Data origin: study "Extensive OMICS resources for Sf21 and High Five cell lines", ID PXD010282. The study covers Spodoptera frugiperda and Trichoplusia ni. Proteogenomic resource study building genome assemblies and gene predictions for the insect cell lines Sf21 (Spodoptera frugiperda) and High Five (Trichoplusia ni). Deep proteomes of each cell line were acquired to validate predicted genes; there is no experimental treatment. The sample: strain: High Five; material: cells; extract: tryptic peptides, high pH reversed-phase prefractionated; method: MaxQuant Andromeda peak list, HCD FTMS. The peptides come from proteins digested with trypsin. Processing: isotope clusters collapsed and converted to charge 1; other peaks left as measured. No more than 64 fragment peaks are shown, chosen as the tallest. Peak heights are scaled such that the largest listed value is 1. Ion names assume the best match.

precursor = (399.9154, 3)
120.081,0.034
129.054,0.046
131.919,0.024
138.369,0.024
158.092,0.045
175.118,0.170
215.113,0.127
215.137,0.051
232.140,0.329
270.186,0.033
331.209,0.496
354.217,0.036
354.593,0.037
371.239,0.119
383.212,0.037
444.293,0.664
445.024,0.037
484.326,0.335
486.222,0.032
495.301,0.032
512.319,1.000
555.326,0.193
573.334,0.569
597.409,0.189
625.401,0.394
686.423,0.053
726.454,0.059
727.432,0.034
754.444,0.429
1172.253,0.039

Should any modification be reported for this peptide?
No.

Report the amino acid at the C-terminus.
R, that is, arginine.

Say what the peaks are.
175.118: y1; 232.140: y2; 331.209: y3; 444.293: y4; 573.334: y5; 686.423: y6; 512.319: b4; 625.401: b5; 754.444: b6; 158.092: y1-NH3; 215.113: y2-NH3; 555.326: y5-H2O; 371.239: a3; 484.326: a4; 597.409: a5; 726.454: a6

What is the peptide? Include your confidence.
RLELLELVGR (confidence 0.99)

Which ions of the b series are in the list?
b4, b5 and b6.